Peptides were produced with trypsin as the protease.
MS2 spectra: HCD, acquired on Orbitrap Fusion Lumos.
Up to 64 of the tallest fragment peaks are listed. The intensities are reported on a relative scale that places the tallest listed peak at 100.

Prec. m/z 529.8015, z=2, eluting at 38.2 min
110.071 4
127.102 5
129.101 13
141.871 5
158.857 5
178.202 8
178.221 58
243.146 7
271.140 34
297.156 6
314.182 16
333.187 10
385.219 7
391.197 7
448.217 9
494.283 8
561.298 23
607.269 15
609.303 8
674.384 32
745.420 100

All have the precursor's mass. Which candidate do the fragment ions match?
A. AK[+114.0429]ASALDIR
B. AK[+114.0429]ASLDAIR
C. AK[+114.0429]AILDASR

Selected: C, AK[+114.0429]AILDASR. In terms of matched b and y ions, the counts are 5 for A, 5 for B and 8 for C.

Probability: 0.99
Labelled peaks: 333.19: y3; 448.22: y4; 561.30: y5; 674.38: y6; 745.42: y7; 494.28: y8 2+; 314.18: b2; 385.22: b3; 297.16: b2-NH3